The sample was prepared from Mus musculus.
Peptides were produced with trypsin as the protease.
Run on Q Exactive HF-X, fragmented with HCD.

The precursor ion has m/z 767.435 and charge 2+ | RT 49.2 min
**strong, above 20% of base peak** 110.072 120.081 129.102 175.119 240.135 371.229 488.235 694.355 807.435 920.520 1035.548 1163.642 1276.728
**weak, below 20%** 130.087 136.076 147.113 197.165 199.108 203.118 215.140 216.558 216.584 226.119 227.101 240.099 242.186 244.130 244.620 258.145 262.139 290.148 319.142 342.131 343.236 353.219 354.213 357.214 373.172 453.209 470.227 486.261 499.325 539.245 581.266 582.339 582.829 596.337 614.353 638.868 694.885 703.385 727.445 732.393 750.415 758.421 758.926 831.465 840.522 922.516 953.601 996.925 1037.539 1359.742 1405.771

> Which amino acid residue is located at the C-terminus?
Arginine, symbol R.

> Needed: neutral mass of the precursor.
First m/z − 1.00728, then × 2: 1532.855 Da.

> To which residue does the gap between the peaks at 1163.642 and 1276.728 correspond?
Peak-to-peak difference 113.086; matches leucine or isoleucine (L/I), residue mass 113.084.

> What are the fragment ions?
- 175.119: y1
- 290.148: y2
- 453.209: y3
- 581.266: y4
- 694.355: y5
- 807.435: y6
- 920.520: y7
- 1035.548: y8
- 1163.642: y9
- 1276.728: y10
- 638.868: y10++
- 1405.771: y11
- 703.385: y11++
- 258.145: b2
- 371.229: b3
- 499.325: b4
- 614.353: b5
- 727.445: b6
- 840.522: b7
- 953.601: b8
- 1359.742: b11
- 240.135: b2-H2O
- 353.219: b3-H2O
- 596.337: b5-H2O
- 343.236: a3
- 758.926: parent-NH3++
- 242.186: IK internal
- 244.130: KD internal
- 357.214: IKD internal
- 136.076: imm. Y

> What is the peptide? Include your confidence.
KEIKDILIQYDR
Confidence in the match: confident, 99%
Alternative assignments: none close

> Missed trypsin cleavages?
Number missed: 2, directly after K1 and K4.